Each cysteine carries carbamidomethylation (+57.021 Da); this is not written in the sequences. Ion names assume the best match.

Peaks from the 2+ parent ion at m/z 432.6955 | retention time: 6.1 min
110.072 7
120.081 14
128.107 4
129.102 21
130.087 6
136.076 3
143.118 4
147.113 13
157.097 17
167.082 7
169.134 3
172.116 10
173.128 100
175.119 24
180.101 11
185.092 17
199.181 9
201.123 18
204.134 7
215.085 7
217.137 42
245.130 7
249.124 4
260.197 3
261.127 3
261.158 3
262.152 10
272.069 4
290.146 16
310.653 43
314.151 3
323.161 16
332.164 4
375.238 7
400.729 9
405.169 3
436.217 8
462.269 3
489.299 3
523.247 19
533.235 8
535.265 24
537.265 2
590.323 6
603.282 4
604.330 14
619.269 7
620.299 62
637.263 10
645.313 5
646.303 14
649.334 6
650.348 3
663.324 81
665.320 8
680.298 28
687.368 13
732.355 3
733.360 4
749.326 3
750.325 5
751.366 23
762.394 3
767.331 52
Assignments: 175.119 (y1 +R), 290.146 (y2 +D), 405.169 (y3 +D), 533.235 (y4 +Q), 680.298 (y5 +F), 767.331 (y6 +S), 185.092 (b2 +PS), 332.164 (b3 +F), 749.326 (y6-H2O), 167.082 (b2-H2O), 314.151 (b3-H2O), 157.097 (a2), 120.081 (immonium F)
Ranking:
1) PSFQDDR | 0.99
Monoisotopic mass: 863.3773 Da
Precursor error: -1.0 ppm
Bonds covered: 6 of 6
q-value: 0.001
Measured neutral mass: 863.376 Da

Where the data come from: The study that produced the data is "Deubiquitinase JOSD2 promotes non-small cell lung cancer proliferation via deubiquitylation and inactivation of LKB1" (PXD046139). The origin of the sample is Homo sapiens. Recorded for this sample: material: cell lysate affinity pull-down. Digestion was done with trypsin. The fragmentation method was HCD, and the measurements were made on Q Exactive Plus.